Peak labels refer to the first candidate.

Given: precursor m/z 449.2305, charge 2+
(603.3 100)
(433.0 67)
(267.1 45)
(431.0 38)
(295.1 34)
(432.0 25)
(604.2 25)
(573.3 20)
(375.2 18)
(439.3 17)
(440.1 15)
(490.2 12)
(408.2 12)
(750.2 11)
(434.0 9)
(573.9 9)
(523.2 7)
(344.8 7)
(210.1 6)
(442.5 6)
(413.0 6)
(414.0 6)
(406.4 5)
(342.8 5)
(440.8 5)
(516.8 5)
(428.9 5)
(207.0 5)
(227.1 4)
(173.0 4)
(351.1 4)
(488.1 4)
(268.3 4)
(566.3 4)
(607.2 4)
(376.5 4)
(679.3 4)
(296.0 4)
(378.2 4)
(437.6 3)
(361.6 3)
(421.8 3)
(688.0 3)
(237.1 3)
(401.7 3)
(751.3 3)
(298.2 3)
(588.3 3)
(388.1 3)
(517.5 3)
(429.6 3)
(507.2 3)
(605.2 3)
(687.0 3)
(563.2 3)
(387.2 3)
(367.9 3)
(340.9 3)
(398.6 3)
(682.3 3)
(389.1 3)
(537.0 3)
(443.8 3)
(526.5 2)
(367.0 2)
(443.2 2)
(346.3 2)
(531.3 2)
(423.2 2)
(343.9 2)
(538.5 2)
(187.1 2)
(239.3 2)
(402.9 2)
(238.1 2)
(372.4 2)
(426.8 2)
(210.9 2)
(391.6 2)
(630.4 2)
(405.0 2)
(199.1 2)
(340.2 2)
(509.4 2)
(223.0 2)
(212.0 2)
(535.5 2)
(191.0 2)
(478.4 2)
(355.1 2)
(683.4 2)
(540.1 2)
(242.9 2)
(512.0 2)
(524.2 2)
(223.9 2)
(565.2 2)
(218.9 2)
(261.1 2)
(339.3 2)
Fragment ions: 267.1: a2 | 295.1: b2 | 375.2: y3 | 408.2: b3 | 490.2: y4 | 523.2: b4 | 524.2: b4 M+1 | 603.3: y5 | 604.2: y5 M+1 | 750.2: y6
Candidate: FFIDPMK, probability 0.95
Modified residues: none | Formula: C44H64N8O10S | Calculated monoisotopic mass: 896.4466 Da | Precursor error: -0.2 ppm | Bond coverage: 4 of 6 | Observed mass: 896.446 Da

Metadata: Enzymatic digestion was performed using trypsin. For these spectra the fragmentation method was CID. Fragment tolerance: 0.5 m/z.